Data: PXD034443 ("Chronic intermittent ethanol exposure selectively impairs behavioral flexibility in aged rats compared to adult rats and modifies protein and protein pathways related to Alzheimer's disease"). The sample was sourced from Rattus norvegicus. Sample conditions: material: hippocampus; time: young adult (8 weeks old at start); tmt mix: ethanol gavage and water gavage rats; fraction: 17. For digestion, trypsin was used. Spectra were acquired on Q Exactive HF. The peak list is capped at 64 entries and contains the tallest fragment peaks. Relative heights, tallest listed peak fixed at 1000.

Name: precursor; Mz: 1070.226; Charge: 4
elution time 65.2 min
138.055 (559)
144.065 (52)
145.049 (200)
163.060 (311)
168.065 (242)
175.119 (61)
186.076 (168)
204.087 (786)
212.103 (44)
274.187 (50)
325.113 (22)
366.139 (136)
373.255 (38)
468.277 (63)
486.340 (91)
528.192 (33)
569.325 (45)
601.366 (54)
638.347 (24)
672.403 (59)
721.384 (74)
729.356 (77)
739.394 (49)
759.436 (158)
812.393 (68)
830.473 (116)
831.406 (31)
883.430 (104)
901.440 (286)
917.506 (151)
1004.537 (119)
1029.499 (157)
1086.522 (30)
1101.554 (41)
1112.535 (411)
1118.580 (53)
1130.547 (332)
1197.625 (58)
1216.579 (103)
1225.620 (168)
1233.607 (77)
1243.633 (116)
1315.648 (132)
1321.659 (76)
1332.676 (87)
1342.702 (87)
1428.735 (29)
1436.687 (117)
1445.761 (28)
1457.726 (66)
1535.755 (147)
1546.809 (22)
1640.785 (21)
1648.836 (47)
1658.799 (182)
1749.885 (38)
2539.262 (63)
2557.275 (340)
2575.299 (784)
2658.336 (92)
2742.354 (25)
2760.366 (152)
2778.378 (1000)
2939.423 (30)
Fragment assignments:
138.055 HexNAc fragment oxonium
144.065 HexNAc fragment oxonium
168.065 HexNAc-2H2O oxonium
175.119 y1
186.076 HexNAc-H2O oxonium
204.087 HexNAc oxonium
274.187 y2
366.139 HexHexNAc oxonium
373.255 y3
468.277 b1
486.340 y4
528.192 Hex2HexNAc oxonium
569.325 b2
601.366 y5
672.403 y6
729.356 b3
759.436 y7
812.393 b4-H2O
830.473 y8
883.430 b5-H2O
901.440 b5
917.506 y9
1004.537 y10
1029.499 b6
1101.554 y11-NH3
1112.535 b7-H2O
1118.580 y11
1130.547 b7
1216.579 y12-NH3
1225.620 b8-H2O
1233.607 y12
1243.633 b8
1315.648 y13-NH3
1332.676 y13
1342.702 b9
1428.735 y14-NH3
1445.761 y14
1457.726 b10
1546.809 y15
1640.785 b12-H2O
1658.799 b12
2575.299 Y0
2778.378 Y1
Peptide call: [+304.2071]-YTC[+57.0215]TAQTIVDN[+1702.5813]SSASADLVVR - 90%
Mods: a TMTpro tag on the N-terminus, carbamidomethylation on C3 and an N-glycan of composition HexNAc2Hex8 on N11; Elemental formula: C166[13C]7H286N30[15N]2O89S; Monoisotopic mass: 4276.8734 Da; Observed mass: 4276.875 Da; Stretches of unproven order: T4-A5